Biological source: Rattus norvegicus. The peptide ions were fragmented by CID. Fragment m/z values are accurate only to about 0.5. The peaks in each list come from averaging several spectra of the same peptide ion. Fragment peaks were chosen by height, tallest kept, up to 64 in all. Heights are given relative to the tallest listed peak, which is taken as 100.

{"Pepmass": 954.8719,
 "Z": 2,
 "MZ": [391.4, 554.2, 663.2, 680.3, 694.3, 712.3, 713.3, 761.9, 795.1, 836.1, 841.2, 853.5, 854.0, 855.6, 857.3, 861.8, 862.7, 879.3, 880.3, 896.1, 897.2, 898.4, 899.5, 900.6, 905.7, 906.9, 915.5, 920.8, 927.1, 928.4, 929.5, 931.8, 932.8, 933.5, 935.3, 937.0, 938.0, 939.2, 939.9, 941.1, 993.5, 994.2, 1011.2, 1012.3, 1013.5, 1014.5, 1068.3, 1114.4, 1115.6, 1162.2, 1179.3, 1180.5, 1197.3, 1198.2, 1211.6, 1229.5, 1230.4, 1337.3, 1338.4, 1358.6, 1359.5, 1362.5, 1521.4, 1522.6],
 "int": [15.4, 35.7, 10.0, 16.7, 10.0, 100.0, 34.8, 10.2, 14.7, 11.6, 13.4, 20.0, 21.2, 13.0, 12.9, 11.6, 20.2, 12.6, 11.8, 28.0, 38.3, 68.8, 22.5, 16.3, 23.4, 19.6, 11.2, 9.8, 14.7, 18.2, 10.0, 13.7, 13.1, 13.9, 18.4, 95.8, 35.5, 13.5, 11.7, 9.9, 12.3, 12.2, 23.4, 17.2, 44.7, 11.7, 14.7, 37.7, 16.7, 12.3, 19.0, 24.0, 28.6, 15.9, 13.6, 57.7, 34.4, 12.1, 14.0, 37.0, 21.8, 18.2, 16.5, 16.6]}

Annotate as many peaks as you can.
- y3, 391.4
- y4, 554.2
- y6, 712.3
- y7, 841.2
- y8, 898.4
- y9, 1013.5
- y10, 1114.4
- y11, 1229.5
- y12, 1358.6
- y13, 1521.4
- b6, 680.3
- b7, 795.1
- b8, 896.1
- b9, 1011.2
- b10, 1068.3
- b11, 1197.3
- y6-18, 694.3
- b6-17, 663.2
- b8-17, 879.3
- b9-17, 994.2
- b11-18, 1179.3
- b13-18, 1337.3
- b13-17, 1338.4
- y6 13C, 713.3
- y8 13C, 899.5
- b9 13C, 1012.3
- y9 13C, 1014.5
- y10 13C, 1115.6
- b11 13C, 1198.2
- y11 13C, 1230.4
- y12 13C, 1359.5
- y13 13C, 1522.6

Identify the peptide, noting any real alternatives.
ANSDYEDTDGEGTYTDR
Match confidence: 99%

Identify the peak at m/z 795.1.
The ion b7 accounts for m/z 795.1: the first 7 residues (ANSDYED), charge 1+.

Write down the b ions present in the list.
b6, b7, b8, b9, b10 and b11.

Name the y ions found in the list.
y3, y4, y6, y7, y8, y9, y10, y11, y12 and y13.